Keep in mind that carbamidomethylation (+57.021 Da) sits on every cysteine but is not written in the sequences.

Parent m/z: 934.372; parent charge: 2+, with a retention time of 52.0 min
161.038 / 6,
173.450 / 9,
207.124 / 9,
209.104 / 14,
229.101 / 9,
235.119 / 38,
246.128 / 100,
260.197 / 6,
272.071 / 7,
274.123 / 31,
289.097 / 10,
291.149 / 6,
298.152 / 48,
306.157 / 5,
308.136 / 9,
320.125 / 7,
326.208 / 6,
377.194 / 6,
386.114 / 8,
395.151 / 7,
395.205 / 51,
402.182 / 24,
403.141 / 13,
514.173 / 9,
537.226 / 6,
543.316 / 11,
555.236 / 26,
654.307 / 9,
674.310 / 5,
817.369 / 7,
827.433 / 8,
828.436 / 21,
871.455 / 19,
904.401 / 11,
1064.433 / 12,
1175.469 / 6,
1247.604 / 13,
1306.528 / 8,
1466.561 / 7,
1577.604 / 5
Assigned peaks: 207.124 (internal-PH-CO); 209.104 (internal-HA); 235.119 (internal-PH); 246.128 (a2); 274.123 (b2); 289.097 (internal-QC); 298.152 (y3); 306.157 (internal-PHA); 377.194 (y4-H2O); 395.151 (internal-CPH); 395.205 (y4); 402.182 (b3); 403.141 (internal-QCN); 555.236 (y5); 654.307 (y6); 817.369 (y7); 904.401 (y8); 1064.433 (y9); 1175.469 (y10-NH3); 1306.528 (y11); 1466.561 (y12); 1577.604 (y13-NH3)
Likeliest peptide: CIQCNQCSYVCPHAA (confident)
Mods: only the fixed ones
Elemental formula: C74H114N24O25S4
Matched intensity: 73%
Precursor neutral mass: 1866.729 Da
Specificity: one end was not made by the enzyme
Order not fixed by the main ion series: C1-I2, N5-Q6, H13-A15

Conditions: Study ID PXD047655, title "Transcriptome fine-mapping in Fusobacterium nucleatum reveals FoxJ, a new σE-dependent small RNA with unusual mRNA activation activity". The sample was prepared from Fusobacterium nucleatum subsp. nucleatum ATCC 23726. Sample details: strain: ATCC 23726; material: cells; genome: NZ_CP028109.1. The digestion used trypsin. Mass spectrometer: Orbitrap Fusion. Fragmentation method: HCD.